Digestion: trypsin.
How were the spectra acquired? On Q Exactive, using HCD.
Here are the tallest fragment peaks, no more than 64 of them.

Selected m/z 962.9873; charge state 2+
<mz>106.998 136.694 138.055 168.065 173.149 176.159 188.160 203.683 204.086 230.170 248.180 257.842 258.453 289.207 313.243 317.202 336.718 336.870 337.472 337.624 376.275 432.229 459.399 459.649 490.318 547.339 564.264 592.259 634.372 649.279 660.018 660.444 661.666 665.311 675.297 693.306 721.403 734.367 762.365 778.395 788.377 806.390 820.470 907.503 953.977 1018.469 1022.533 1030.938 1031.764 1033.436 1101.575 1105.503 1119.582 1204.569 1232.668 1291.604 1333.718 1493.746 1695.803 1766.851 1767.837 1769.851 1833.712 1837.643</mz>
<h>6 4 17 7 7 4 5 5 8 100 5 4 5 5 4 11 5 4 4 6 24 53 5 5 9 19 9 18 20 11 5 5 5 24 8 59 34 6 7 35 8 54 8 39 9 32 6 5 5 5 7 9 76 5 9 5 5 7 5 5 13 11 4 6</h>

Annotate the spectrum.
whole tag	230.170
a1	289.207
b1	317.202
y1	376.275
b2	432.229
y2	490.318
y3	547.339
a3	564.264
b3	592.259
y4	634.372
a4	665.311
b4-H2O	675.297
b4	693.306
y5	721.403
a5	778.395
b5-H2O	788.377
b5	806.390
y6	820.470
y7	907.503
precursor-H2O²⁺	953.977
b7	1018.469
y8	1022.533
y9-H2O	1101.575
b8	1105.503
y9	1119.582
b9	1204.569
y10	1232.668
b10	1291.604
y11	1333.718
y12	1493.746

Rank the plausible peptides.
(+229.16)-SDC(+57.02)TLPDSVSSGNK(+229.16)
Confidence: confident

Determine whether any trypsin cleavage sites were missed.
No site was missed.

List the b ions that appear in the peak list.
b1, b2, b3, b4, b5, b7, b8, b9 and b10.

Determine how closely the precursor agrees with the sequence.
Since the calculated m/z is 962.9880, the error works out to -0.7 ppm.

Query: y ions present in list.
y1, y2, y3, y4, y5, y6, y7, y8, y9, y10, y11 and y12.